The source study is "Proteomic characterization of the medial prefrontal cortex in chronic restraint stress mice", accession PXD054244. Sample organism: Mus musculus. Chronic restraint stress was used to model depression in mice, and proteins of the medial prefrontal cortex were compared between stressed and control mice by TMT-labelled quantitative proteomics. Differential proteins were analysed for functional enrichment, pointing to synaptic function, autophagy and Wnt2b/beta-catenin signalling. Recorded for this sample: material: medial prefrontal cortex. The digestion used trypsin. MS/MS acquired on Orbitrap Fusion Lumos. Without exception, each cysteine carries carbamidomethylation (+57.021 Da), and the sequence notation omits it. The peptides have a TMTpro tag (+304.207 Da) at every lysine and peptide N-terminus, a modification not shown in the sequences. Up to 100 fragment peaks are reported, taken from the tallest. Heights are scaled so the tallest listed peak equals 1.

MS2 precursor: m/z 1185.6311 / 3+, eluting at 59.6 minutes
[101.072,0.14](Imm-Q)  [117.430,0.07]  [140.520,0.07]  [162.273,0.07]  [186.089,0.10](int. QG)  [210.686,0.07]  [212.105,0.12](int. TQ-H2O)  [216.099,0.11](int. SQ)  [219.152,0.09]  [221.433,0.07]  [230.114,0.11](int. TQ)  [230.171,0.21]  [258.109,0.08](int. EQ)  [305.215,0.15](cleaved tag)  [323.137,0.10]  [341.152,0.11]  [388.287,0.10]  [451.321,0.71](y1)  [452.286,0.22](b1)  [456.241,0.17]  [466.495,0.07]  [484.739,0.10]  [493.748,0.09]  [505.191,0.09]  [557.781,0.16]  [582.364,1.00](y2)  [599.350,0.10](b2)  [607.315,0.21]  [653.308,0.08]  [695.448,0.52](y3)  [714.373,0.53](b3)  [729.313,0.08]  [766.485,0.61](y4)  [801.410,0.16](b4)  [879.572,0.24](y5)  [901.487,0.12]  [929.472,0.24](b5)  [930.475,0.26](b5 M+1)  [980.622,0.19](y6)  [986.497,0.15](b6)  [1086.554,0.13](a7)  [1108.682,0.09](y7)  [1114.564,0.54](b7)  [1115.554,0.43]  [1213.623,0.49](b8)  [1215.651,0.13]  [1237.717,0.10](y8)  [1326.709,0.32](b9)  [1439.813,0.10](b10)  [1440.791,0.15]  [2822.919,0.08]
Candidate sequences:
1. FFDSQGQVLLSDSNTQFVEQTIAIMK: firm, 99%
Modified residues: only the fixed ones | Theoretical neutral mass: 3553.8624 Da | Precursor mass error: +2.6 ppm | Backbone bonds with an ion: 18 of 25 | Protein match: Neurofibromin (Nf1, Q04690) | Protein positions: 946-971 | Measured neutral mass: 3553.871 Da | Order not fixed by the main ion series: S11-V18